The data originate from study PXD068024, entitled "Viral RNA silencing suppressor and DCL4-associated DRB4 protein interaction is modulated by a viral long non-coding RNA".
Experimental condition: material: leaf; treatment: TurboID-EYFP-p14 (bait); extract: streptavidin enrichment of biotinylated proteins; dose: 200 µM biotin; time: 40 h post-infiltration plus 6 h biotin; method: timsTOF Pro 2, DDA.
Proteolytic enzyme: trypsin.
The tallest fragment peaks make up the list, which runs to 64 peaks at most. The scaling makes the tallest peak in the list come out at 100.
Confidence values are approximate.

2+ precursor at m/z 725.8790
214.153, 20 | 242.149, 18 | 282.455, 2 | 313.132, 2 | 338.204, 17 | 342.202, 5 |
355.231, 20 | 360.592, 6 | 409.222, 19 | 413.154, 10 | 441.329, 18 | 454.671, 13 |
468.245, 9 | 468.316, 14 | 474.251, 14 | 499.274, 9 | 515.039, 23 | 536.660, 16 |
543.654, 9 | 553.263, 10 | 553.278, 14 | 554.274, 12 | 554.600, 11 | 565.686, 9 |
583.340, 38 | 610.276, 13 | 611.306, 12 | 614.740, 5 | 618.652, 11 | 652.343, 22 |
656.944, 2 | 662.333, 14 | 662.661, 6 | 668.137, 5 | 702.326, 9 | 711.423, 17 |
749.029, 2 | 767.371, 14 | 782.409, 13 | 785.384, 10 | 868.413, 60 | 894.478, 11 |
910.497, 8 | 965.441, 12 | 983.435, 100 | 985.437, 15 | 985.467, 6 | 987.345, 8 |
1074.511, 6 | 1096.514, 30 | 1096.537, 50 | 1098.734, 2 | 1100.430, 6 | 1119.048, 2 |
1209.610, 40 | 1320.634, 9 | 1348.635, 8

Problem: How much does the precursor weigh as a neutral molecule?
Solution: The neutral mass is 1449.743 Da, from (m/z − 1.00728) × 2.

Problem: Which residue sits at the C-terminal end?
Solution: Arginine, symbol R.

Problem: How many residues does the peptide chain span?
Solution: 13 residues in total.

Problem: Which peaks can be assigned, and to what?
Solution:
- y3 +YAR, 409.222
- y5 +SG, 553.278
- y6 +V, 652.343
- y7 +D, 767.371
- y8 +T, 868.413
- y9 +D, 983.435
- y10 +L, 1096.537
- y11 +L, 1209.610
- b2 +LQ, 242.149
- b3 +L, 355.231
- b4 +L, 468.316
- b5 +D, 583.340
- y9-H2O, 965.441
- y12-NH3, 1320.634
- b3-NH3, 338.204
- a2, 214.153
- int(LLD), 342.202

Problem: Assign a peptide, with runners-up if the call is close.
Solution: LQLLDTDVSGYAR, 99%